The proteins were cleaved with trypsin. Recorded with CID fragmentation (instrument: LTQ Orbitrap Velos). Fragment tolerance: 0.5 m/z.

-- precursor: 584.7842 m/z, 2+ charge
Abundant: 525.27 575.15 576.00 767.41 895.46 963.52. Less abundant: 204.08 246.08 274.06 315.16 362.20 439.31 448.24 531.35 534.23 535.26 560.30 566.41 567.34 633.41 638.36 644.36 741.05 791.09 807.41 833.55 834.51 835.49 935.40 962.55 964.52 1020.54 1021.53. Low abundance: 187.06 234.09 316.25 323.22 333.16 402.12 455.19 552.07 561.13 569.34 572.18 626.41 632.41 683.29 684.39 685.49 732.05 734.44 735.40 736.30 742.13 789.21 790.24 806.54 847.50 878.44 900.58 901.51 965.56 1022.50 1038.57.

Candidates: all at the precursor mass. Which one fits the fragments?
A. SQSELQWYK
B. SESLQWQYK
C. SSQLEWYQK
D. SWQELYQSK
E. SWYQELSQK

Option D, SWQELYQSK. Matched b and y ion counts: 1 for A, 1 for B, 1 for C, 14 for D and 7 for E.

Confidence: 99%
Peak labels: 234.09 y2 | 362.20 y3 | 525.27 y4 | 638.36 y5 | 767.41 y6 | 895.46 y7 | 448.24 y7²⁺ | 274.06 b2 | 402.12 b3 | 531.35 b4 | 644.36 b5 | 807.41 b6 | 935.40 b7 | 878.44 y7-NH3 | 626.41 b5-H2O | 246.08 a2